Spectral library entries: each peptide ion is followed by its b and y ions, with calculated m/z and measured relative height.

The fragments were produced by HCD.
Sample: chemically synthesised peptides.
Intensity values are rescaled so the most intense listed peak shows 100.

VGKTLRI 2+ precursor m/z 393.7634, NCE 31
132.102/2 "y1"; 157.097/5 "b2"; 288.203/8 "y2"
315.719/10 "y5++"; 328.216/4 "b6++"; 344.229/31 "y6++"
386.240/2 "b4"; 401.287/17 "y3"; 502.335/100 "y4"
630.430/19 "y5"; 687.451/92 "y6"

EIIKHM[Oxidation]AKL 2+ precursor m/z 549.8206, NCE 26
243.134/30 "b2"; 260.197/15 "y2"; 331.234/3 "y3"
356.218/7 "b3"; 372.215/5 "y6++"; 420.226/3 "b7++"
428.757/35 "y7++"; 478.269/10 "y4"; 484.273/100 "b8++"
485.299/11 "y8++"; 615.328/40 "y5"; 743.423/33 "y6"
768.407/7 "b6"; 839.444/17 "b7"; 856.507/36 "y7"

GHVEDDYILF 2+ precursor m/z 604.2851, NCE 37
166.086/61 "y1"; 195.088/64 "b2"; 279.170/41 "y2"
294.156/48 "b3"; 423.199/20 "b4"; 538.226/17 "b5"
653.253/88 "b6"; 816.316/100 "b7"; 929.400/20 "b8"

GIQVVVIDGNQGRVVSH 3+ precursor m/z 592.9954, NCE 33
156.077/83 "y1"; 171.113/33 "b2"; 243.109/52 "y2"
299.171/100 "b3"; 342.177/9 "y3"; 391.717/1 "y7++"
398.240/32 "b4"; 441.246/3 "y4"; 448.738/2 "y8++"
477.249/33 "y9++"; 497.308/11 "b5"; 534.763/43 "y10++"
591.305/71 "y11++"; 596.377/2 "b6"; 597.347/2 "y5"
640.839/49 "y12++"; 654.368/18 "y6"; 690.373/36 "y13++"
739.907/10 "y14++"; 782.427/8 "y7"; 803.937/3 "y15++"
896.470/7 "y8"; 953.491/30 "y9"; 1068.518/50 "y10"
1181.602/27 "y11"; 1280.671/11 "y12"; 1379.739/3 "y13"

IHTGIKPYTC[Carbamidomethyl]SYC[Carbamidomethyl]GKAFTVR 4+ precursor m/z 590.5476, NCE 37
175.119/30 "y1"; 251.150/100 "b2"; 274.187/5 "y2"
352.198/11 "b3"; 375.235/18 "y3"; 409.219/14 "b4"
469.747/7 "y8++"; 522.303/42 "y4"; 551.279/5 "y9++"
570.597/10 "y14+++"; 586.300/9 "b10++"; 593.341/79 "y5"
594.795/14 "y10++"; 613.296/9 "y15+++"; 674.810/26 "y11++"
703.680/12 "y18+++"; 721.436/10 "y6"; 725.334/41 "y12++"
778.457/44 "y7"; 806.866/15 "y13++"; 855.392/66 "y14++"
919.440/9 "y15++"; 938.488/42 "y8"; 1101.551/15 "y9"
1188.583/21 "y10"; 1348.614/12 "y11"; 1449.661/8 "y12"

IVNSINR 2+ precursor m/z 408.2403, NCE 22
175.119/3 "y1"; 213.160/28 "b2"; 289.162/2 "y2"
327.203/2 "b3"; 351.698/2 "y6++"; 402.246/4 "y3"
489.278/12 "y4"; 603.321/100 "y5"; 702.389/17 "y6"

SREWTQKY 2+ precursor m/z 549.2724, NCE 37
182.081/53 "y1"; 244.140/18 "b2"; 310.176/46 "y2"
373.183/34 "b3"; 438.235/7 "y3"; 559.262/43 "b4"
660.310/66 "b5"; 788.369/100 "b6"; 916.464/15 "b7"

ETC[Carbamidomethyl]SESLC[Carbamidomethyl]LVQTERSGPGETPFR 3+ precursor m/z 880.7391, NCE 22
231.098/9 "b2"; 391.128/7 "b3"; 402.206/4 "y7++"
419.240/3 "y3"; 478.160/4 "b4"; 520.288/5 "y4"
552.283/8 "y10++"; 607.203/7 "b5"; 616.805/9 "y11++"
667.328/28 "y12++"; 694.235/3 "b6"; 706.352/1 "y6"
731.358/67 "y13++"; 780.892/39 "y14++"; 803.405/8 "y7"
807.319/4 "b7"; 837.434/31 "y15++"; 847.380/1 "b14++"
860.426/5 "y8"; 917.449/94 "y16++"; 919.406/2 "b16++"
947.458/5 "y9"; 967.350/3 "b8"; 973.991/37 "y17++"
1017.507/100 "y18++"; 1080.434/2 "b9"; 1082.029/27 "y19++"
1125.545/46 "y20++"; 1179.502/4 "b10"; 1205.560/20 "y21++"
1307.561/2 "b11"